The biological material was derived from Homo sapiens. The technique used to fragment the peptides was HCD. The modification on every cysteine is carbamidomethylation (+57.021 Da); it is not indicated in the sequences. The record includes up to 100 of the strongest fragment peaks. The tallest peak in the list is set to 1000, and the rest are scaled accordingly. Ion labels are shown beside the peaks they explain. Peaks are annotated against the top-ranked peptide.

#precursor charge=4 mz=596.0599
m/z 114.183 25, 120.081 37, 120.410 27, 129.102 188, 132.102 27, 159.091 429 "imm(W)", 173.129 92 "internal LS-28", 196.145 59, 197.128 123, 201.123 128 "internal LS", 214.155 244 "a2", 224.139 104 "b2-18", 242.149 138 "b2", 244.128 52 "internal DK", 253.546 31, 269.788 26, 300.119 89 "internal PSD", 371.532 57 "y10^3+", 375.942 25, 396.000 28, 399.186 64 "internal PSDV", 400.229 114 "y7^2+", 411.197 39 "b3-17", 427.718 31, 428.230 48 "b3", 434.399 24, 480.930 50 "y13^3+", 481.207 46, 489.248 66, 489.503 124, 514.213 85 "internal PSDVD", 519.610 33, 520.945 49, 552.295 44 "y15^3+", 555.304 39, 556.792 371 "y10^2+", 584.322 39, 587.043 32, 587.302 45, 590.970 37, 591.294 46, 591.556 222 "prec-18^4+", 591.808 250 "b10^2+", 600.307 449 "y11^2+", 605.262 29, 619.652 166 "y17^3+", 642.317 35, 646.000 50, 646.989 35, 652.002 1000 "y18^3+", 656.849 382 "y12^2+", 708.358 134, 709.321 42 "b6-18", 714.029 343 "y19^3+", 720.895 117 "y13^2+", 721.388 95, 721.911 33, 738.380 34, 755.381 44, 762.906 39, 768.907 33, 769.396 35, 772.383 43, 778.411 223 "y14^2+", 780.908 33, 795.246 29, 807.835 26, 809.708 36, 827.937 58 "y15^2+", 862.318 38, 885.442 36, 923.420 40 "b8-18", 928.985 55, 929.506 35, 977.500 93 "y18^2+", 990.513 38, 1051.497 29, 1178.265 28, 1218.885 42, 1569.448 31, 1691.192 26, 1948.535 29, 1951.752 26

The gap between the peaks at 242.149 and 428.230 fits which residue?
A residue mass of 186.079, that of tryptophan (W), matches the observed gap of 186.081.

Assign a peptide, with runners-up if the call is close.
QLWPSDVDKLSPTDNLPRGSR (confident, 99%)

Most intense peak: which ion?
The identity of the m/z 652.002 peak is y18^3+: the last 18 residues (PSDVDKLSPTDNLPRGSR), charge 3+.

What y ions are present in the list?
y7, y10, y11, y12, y13, y14, y15, y17, y18 and y19.

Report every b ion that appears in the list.
b2, b3 and b10.

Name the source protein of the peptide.
2',3'-cyclic-nucleotide 3'-phosphodiesterase (CNP, P09543), residues 308 to 328.